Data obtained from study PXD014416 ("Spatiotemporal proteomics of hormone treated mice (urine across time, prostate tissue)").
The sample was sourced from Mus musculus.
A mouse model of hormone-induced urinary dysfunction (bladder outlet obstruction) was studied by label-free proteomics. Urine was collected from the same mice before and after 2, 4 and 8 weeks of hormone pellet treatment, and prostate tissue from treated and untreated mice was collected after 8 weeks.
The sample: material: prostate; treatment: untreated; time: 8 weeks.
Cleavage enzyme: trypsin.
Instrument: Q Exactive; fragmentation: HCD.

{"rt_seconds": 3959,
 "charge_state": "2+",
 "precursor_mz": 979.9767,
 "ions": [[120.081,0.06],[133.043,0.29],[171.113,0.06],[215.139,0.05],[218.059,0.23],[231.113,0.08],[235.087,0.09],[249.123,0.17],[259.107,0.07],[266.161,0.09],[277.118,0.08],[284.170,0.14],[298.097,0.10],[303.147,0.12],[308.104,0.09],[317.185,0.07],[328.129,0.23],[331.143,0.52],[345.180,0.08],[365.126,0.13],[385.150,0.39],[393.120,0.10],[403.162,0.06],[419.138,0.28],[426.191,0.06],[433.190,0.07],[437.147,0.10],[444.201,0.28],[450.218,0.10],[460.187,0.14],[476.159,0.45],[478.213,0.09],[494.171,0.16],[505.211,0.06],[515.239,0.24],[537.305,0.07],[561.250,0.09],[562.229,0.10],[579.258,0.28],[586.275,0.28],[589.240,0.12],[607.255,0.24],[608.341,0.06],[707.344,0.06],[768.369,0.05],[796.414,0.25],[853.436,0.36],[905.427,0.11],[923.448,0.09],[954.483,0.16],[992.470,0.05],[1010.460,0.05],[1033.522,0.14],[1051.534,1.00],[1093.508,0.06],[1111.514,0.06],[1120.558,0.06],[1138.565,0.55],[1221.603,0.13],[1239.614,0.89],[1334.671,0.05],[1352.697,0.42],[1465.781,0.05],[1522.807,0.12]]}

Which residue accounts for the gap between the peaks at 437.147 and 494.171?
The difference is 57.024, which corresponds to glycine (G), residue mass 57.021.

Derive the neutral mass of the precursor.
Using (m/z − 1.00728) × 2, the mass is 1957.939 Da.

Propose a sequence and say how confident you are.
EFC(cam)GLITSPTGPLAAC(cam)HK
Certainty: 99%

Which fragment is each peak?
[(120.081, "immonium F"), (133.043, "immonium C(cam)"), (171.113, "internal GL"), (215.139, "internal IT"), (218.059, "internal C(cam)G"), (249.123, "a2"), (259.107, "b2-H2O"), (266.161, "y2-H2O"), (277.118, "b2"), (284.170, "y2"), (298.097, "internal C(cam)H"), (308.104, "internal FC(cam)"), (331.143, "internal C(cam)GL"), (365.126, "internal FC(cam)G"), (419.138, "b3-H2O"), (426.191, "y3-H2O"), (437.147, "b3"), (444.201, "y3"), (476.159, "b4-H2O"), (478.213, "internal FC(cam)GL"), (494.171, "b4"), (515.239, "y4"), (537.305, "internal PTGPLA"), (579.258, "a5"), (586.275, "y5"), (589.240, "b5-H2O"), (607.255, "b5"), (796.414, "y7"), (853.436, "y8"), (954.483, "y9"), (1033.522, "y10-H2O"), (1051.534, "y10"), (1120.558, "y11-H2O"), (1138.565, "y11"), (1221.603, "y12-H2O"), (1239.614, "y12"), (1352.697, "y13"), (1465.781, "y14"), (1522.807, "y15")]

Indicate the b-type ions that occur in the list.
b2, b3, b4 and b5.

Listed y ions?
y2, y3, y4, y5, y7, y8, y9, y10, y11, y12, y13, y14 and y15.

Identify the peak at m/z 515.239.
Assignment for m/z 515.239: y4, i.e. the last 4 residues (ACHK), charge 1+.

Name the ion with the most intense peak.
The m/z 1051.534 peak is y10, meaning the last 10 residues (PTGPLAACHK), charge 1+.